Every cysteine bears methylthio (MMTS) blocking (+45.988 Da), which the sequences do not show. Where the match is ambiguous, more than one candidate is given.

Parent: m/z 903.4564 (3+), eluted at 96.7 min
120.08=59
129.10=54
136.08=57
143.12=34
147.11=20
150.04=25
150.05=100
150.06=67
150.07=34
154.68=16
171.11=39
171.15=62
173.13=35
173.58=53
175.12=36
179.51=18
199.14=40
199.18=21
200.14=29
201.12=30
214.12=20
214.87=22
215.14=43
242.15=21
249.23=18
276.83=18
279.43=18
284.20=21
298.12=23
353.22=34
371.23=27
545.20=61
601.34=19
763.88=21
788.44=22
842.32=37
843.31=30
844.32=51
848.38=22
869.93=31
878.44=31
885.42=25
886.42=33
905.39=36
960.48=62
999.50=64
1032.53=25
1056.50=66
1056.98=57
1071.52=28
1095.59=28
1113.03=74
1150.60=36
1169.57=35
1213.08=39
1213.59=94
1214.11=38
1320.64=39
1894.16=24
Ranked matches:
1. GIISILDEECLRPGEATDLTFLEK - fairly high, 90%
Precursor mass error: +0.9 ppm
Explained intensity: 30%
Bonds covered: 8 of 23
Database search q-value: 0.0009
Protein: Unconventional myosin-Ic (Myo1c, Q9WTI7)
Protein's organism: Mus musculus
Identified fragments:
Imm-F	120.08
y1-H2O	129.10
a2	143.12
y1	147.11
b2	171.11
b3	284.20
b4-H2O	353.22
b4	371.23
y15^2	869.93
y18^2	1056.50
y19^2	1113.03
y20^2	1169.57
y21^2	1213.08
y21^2 M+1	1213.59
y12	1320.64

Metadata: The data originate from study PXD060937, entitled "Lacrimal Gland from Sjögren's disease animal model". Taxonomy: Mus musculus. Sample details: material: lacrimal gland; strain: BALB/c; health: healthy control; time: 38 weeks of age; extract: urea lysate, S-Trap tryptic digest. Digested with trypsin. The fragmentation method was HCD, and the measurements were made on Orbitrap Fusion ETD.